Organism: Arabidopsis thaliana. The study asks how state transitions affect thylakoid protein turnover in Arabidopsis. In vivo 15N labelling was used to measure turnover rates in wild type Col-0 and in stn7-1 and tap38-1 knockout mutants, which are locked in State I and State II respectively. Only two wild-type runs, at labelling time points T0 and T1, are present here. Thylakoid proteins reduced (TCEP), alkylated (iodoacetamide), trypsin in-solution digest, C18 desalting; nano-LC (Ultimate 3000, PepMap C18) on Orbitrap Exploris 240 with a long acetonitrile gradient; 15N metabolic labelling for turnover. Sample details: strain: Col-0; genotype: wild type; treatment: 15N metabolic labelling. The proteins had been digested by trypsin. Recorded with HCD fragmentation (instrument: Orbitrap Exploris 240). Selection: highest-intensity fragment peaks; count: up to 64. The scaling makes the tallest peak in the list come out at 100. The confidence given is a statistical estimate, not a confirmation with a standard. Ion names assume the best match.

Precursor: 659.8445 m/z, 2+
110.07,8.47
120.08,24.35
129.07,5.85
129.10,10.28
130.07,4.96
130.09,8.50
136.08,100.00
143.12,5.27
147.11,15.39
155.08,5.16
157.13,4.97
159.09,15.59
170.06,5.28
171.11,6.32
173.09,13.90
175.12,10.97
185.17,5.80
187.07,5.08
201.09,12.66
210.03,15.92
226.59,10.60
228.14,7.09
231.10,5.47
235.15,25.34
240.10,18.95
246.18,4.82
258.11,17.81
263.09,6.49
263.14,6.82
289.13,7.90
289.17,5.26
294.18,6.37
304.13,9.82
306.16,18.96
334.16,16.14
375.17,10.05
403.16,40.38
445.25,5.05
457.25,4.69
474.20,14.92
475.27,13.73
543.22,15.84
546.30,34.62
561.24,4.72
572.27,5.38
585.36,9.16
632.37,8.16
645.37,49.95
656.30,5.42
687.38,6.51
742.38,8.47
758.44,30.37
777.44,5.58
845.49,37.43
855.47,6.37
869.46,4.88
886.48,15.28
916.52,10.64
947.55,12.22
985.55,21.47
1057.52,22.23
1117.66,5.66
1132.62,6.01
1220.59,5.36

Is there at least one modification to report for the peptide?
Yes, it has cyclisation to pyroglutamate on the N-terminus.

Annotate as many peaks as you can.
mz,ion
175.12,y1
289.17,y2
475.27,y4
546.30,y5
645.37,y6
758.44,y7
845.49,y8
916.52,y9
240.10,b2
403.16,b3
474.20,b4
561.24,b5
457.25,y4-H2O
543.22,b5-H2O
656.30,b6-H2O
375.17,a3
143.12,int VA-CO
171.11,int VA
136.08,Y immonium

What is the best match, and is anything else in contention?
[Gln->pyro-Glu]-QQYASIVASVNR, 99%
Further peaks fit a co-eluting peptide: VYSDLAVDYFK (2+, m/z 660.33): y1 147.11, b2 263.14, y2 294.18, y4 572.27, y6 742.38, y7 855.47, y9 1057.52, y10 1220.59